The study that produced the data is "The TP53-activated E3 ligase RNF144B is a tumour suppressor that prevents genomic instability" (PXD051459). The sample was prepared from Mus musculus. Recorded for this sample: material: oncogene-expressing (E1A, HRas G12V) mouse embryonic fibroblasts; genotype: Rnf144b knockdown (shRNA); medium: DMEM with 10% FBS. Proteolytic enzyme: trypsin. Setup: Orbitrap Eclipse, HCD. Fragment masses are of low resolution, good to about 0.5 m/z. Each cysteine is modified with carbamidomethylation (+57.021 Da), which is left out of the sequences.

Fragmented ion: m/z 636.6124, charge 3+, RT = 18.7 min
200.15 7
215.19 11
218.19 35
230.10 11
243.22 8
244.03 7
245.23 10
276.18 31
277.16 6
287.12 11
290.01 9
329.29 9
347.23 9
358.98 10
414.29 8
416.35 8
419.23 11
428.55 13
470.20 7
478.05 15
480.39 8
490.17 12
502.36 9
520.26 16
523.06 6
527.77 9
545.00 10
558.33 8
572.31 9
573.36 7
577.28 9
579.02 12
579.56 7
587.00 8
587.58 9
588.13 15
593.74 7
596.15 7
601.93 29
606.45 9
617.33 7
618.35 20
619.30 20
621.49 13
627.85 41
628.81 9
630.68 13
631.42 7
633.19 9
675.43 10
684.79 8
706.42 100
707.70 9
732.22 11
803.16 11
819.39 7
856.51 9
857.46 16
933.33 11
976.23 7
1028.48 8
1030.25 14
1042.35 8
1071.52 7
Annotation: 276.18 -> y2 +TR | 520.26 -> y4 +ED | 706.42 -> y6 +AD | 819.39 -> y7 +L | 933.33 -> y8 +N | 588.13 -> b6 | 732.22 -> b8 +SG | 803.16 -> b9 +A | 601.93 -> b13^2 | 630.68 -> precursor-H2O^3
Best candidate: KDEAGSSGAGDNLADEDTR
Match confidence: high, 99%
Close rivals: none close
PTMs: none; Monoisotopic mass: 1906.8141 Da; Precursor error: +0.7 ppm; Matched intensity: 30%; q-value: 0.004; Organism: Mus musculus; Observed mass: 1906.815 Da; Stretches of unproven order: K1-S6, S7-G8, G10-D11, A14-D15, E16-D17, T18-R19